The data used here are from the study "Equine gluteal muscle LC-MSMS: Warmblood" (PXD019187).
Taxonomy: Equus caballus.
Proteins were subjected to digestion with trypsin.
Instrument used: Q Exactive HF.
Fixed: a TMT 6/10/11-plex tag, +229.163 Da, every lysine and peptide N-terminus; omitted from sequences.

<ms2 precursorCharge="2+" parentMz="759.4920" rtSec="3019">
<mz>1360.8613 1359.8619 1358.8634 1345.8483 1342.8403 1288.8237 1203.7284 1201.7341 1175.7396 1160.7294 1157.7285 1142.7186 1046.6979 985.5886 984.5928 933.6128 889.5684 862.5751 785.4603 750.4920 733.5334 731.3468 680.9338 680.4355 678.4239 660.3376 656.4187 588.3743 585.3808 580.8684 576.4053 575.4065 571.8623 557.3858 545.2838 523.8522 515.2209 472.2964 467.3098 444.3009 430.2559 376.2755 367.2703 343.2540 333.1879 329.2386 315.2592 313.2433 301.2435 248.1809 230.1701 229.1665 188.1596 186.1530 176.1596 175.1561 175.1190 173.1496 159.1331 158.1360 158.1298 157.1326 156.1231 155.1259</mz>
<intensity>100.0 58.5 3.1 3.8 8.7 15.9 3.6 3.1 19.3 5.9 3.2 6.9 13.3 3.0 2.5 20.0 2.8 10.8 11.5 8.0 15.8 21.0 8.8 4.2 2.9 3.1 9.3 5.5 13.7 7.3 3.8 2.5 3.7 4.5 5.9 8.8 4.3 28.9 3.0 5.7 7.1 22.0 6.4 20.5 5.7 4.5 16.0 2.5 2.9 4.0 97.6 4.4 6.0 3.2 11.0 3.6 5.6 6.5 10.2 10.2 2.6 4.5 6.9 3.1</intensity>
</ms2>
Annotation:
y1 +K	376.28
y2 +K	733.53
y3 +E	862.58
y4 +A	933.61
y4(2+)	467.31
y5 +L	1046.70
y5(2+)	523.85
y6 +E	1175.74
y6(2+)	588.37
b1 +L	343.25
b2 +E	472.30
b3 +L	585.38
b4 +A	656.42
b5 +E	785.46
b6 +K	1142.72
b6(2+)	571.86
y6-H2O	1157.73
a1	315.26
a2	444.30
a3	557.39
precursor-H2O(2+)	750.49
intact tag	230.17
Likeliest peptide: LELAEKK (prob. 0.50); LEIAEKK (prob. 0.50)
Mass alone cannot separate the I and L versions.
Neutral mass: 1516.969 Da